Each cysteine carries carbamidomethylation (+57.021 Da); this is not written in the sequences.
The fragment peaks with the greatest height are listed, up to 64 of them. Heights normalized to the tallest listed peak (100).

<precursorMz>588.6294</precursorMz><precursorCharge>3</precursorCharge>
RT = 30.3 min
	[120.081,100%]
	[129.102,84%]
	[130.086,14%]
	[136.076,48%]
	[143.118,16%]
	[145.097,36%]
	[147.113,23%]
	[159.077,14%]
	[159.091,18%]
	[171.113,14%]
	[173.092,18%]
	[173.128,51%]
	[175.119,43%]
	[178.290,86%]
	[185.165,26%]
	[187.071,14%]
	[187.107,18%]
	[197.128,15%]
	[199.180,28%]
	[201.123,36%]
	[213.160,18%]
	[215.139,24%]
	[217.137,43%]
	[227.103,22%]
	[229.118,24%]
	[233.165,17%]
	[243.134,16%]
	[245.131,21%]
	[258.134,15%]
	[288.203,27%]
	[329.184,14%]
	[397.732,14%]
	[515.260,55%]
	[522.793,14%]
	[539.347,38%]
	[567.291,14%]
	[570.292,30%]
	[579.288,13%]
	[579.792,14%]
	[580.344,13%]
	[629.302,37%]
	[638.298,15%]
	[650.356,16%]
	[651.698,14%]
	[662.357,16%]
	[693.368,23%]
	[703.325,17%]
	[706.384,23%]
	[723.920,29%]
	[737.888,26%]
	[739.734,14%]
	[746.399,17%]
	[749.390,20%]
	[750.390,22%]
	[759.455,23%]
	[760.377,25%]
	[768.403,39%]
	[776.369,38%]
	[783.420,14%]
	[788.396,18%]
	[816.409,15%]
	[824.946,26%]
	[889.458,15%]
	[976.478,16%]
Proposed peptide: SIQTVVSCLFNPENR - 99%
Modified residues: only the fixed ones | Calculated mass: 1762.8672 Da | Share of listed intensity explained: 24% | Cleavages seen: 7 of 14 | Source protein: Deleted in azoospermia-like (Dazl, Q64368) | Protein positions: 251-265 | Observed mass: 1762.866 Da | Order taken from the database: S1-I2, T4-C8, P12-N14
Fragment assignments: immonium F (120.081) | y4 (515.260) | a2 (173.128) | y1 (175.119) | y6 (776.369) | y5 (629.302) | b2 (201.123) | y4 2+ (258.134) | y7 (889.458) | b3 (329.184)

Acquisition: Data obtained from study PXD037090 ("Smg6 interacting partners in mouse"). The sample was prepared from Mus musculus. The sample: material: chromatoid body from testis; genotype: control (Smg6 floxed, Ngn3-Cre negative); extract: DDX4 immunoprecipitation (chromatoid body isolation). Protein digestion was performed with trypsin. Instrument: LTQ Orbitrap Elite (fragmentation by HCD).